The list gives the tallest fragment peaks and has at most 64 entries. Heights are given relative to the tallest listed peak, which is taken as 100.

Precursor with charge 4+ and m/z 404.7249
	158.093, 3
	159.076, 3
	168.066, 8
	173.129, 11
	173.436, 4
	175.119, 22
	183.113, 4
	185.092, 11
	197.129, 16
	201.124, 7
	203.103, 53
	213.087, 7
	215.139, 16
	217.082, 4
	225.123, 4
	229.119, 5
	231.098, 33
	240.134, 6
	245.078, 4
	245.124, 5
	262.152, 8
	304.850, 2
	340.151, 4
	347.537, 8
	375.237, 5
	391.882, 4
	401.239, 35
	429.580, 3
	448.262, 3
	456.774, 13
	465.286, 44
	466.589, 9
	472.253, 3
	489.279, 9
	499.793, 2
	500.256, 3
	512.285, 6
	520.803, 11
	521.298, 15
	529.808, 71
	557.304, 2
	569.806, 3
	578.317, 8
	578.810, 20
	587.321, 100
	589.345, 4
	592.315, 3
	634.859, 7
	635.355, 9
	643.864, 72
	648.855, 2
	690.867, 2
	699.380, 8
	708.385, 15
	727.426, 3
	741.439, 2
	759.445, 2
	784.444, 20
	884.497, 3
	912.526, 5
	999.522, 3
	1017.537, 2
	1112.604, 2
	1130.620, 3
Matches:
1. VTEIDEKGRVNLSR - 99%
Elemental formula: C67H118N22O24 | Theoretical neutral mass: 1614.8689 Da | Precursor mass error: +1.0 ppm | Explained intensity: 82% | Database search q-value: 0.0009 | Protein's organism: Clostridioides difficile | Precursor neutral mass: 1614.870 Da | Stretches of unproven order: V1-T2, G8-V10
What each peak is: y(1)-NH3 158.09 | a(2) 173.13 | y(1) 175.12 | b(2)-H2O 183.11 | b(2) 201.12 | int. TE-CO 203.10 | int. TE-H2O 213.09 | int. DE-CO 217.08 | int. ID 229.12 | int. TE 231.10 | int. DE 245.08 | y(2)-NH3 245.12 | y(2) 262.15 | y(3) 375.24 | y(10)+++ 391.88 | y(7)++ 401.24 | y(11)+++ 429.58 | y(8)-NH3++ 456.77 | y(8)++ 465.29 | y(4)-NH3 472.25 | y(4) 489.28 | y(9)-H2O++ 520.80 | y(9)-NH3++ 521.30 | y(9)++ 529.81 | y(10)-H2O++ 578.32 | y(10)-NH3++ 578.81 | y(10)++ 587.32 | y(11)-H2O++ 634.86 | y(11)-NH3++ 635.36 | y(11)++ 643.86 | y(12)-H2O++ 699.38 | y(12)++ 708.39 | y(6)-NH3 727.43 | y(7)-NH3 784.44

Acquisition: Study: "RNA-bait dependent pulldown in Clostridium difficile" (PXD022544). Derived from Clostridioides difficile 630. Recorded for this sample: strain: 630; material: cell lysate; extract: RNA-bait pull-down eluate (streptavidin beads). Digestion protease: trypsin. Mass spectrometer Orbitrap Fusion, fragmentation HCD.